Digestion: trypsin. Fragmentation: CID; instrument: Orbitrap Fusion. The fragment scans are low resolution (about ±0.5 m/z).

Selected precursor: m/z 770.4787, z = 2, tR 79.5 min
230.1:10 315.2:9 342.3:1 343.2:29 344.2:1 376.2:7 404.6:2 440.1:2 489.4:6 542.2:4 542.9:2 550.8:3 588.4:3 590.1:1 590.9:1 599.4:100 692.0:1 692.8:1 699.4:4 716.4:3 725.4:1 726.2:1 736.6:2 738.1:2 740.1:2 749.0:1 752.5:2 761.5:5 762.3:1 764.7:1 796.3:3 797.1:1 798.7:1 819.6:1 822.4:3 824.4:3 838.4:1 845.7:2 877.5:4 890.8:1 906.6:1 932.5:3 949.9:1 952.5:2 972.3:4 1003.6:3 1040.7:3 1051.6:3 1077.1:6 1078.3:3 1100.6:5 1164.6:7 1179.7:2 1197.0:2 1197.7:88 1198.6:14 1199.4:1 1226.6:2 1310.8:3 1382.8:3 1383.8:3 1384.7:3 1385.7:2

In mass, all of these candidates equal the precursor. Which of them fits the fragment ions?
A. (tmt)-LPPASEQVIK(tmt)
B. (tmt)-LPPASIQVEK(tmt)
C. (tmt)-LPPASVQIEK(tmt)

A.

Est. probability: 99%
Marked peaks:
* 599.4 = y9++
* 1197.7 = y9+
* 343.2 = b1+
* 1198.6 = y9+ isotope
* 315.2 = a1+
* 376.2 = y1+
* 1164.6 = b9+
* 489.4 = y2+
* 1100.6 = y8+
* 761.5 = precursor-H2O++
* 699.4 = y4-NH3+
* 1051.6 = b8+
* 824.4 = b6+
* 588.4 = y3+
* 716.4 = y4+
* 932.5 = y6+
* 1003.6 = y7+
* 550.8 = y8++
* 1179.7 = y9-H2O+
* 952.5 = b7+